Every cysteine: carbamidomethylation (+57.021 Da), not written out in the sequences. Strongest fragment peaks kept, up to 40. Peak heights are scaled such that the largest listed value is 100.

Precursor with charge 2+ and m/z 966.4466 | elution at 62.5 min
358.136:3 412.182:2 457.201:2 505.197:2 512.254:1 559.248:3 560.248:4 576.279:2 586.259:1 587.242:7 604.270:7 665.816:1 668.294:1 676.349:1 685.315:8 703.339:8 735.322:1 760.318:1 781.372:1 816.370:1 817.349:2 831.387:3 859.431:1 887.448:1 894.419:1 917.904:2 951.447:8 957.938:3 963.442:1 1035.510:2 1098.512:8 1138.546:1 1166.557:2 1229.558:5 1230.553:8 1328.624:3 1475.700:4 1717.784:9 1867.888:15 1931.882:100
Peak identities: 894.419 y7, 951.447 y8, 1098.512 y9, 1229.558 y10, 1328.624 y11, 1475.700 y12, 1717.784 y15, 457.201 b5, 604.270 b6, 703.339 b7, 887.448 y8-CH4SO, 586.259 b6-H2O, 587.242 b6-NH3, 816.370 b8-H2O, 817.349 b8-NH3, 963.442 b9-H2O, 576.279 a6, 957.938 parent-NH3^2+, 1931.882 parent, 358.136 int DGNA
Putative peptide: VDGNAFVMFGVM[+15.9949]EDEKK
Conf.: probable
Modifications: oxidation on M12
Molecular formula: C84H130N20O28S2
Calculated mass: 1930.8805 Da
Precursor mass error: -1.0 ppm
Explained intensity: 75%
Neutral mass: 1930.879 Da
Residues the ladder does not order: V1-D2, G3-A5, V11-K17

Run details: Cleavage enzyme: trypsin. Spectra were acquired on timsTOF Pro.